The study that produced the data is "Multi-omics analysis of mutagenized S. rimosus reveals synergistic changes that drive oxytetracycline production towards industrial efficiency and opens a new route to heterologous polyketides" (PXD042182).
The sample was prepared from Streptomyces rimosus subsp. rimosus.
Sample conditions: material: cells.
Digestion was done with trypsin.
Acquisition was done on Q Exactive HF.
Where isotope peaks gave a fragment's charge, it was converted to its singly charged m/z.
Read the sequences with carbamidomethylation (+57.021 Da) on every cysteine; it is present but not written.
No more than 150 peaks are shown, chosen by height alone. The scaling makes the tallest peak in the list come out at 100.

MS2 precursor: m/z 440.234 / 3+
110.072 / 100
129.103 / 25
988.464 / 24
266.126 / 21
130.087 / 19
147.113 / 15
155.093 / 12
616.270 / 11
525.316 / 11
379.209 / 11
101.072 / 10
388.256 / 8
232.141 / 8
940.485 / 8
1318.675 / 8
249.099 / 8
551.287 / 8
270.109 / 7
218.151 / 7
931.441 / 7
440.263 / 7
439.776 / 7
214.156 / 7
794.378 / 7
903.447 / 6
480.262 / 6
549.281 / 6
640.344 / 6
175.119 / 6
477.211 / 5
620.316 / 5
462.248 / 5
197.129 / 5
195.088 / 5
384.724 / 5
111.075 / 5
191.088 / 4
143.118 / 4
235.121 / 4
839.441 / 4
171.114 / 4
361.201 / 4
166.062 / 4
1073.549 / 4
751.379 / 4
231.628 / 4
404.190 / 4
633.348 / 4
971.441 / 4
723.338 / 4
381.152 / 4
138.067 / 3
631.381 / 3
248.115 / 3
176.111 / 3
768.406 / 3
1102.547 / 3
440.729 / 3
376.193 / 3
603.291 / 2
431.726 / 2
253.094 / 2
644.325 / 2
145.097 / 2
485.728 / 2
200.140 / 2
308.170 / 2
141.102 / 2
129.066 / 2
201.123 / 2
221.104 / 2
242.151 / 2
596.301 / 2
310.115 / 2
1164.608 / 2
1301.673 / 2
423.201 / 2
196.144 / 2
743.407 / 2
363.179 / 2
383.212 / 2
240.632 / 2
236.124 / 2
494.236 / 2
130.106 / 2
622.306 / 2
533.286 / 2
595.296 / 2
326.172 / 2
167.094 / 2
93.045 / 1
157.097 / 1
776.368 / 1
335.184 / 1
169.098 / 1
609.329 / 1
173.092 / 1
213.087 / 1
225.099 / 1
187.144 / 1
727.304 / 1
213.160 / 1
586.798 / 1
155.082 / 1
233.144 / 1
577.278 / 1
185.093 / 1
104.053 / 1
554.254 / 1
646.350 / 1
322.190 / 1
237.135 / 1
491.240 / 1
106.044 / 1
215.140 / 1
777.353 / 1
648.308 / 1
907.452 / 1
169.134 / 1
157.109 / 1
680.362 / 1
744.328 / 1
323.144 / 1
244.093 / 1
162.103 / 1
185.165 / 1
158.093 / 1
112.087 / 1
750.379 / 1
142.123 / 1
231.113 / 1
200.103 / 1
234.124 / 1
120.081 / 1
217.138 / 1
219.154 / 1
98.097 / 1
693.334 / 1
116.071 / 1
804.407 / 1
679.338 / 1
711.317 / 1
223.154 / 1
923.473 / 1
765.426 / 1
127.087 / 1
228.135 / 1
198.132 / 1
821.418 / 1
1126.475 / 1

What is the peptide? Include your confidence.
HQITAQDHGLAK (very high)

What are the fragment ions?
mz,ion
110.072,imm H
129.103,y1-H2O
988.464,b9
266.126,b2
130.087,y1-NH3
147.113,y1
525.316,y5
379.209,b3
101.072,imm Q
388.256,y4
940.485,y9
249.099,b2-NH3
218.151,y2
931.441,b8
214.156,internal QI-CO
794.378,b7
903.447,a8
480.262,b4
640.344,y6
462.248,b4-H2O
197.129,internal IT-H2O
195.088,internal HG
111.075,imm H M+1
143.118,internal GL-CO
839.441,y8
171.114,internal GL
361.201,b3-H2O
751.379,y7-NH3
231.628,b4-H2O(2+)
971.441,b9-NH3
381.152,internal QDH
248.115,b2-H2O
768.406,y7
376.193,y7-NH3(2+)
253.094,internal DH
145.097,internal TA-CO
485.728,b9-H2O(2+)
200.140,y2-H2O
201.123,y2-NH3
242.151,internal QI
310.115,internal DHG
1164.608,y11-NH3
423.201,internal DHGL
240.632,b4(2+)
130.106,y1-H2O M+1
533.286,b5-H2O
167.094,internal HG-CO
776.368,b7-H2O
173.092,internal TA
225.099,internal DH-CO
187.144,internal IT-CO
586.798,b11(2+)
155.082,internal TA-H2O
215.140,internal IT
777.353,b7-NH3
244.093,internal QD
200.103,internal AQ
219.154,y2 M+1
923.473,y9-NH3
198.132,internal IT-H2O M+1

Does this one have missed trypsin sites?
Zero missed sites.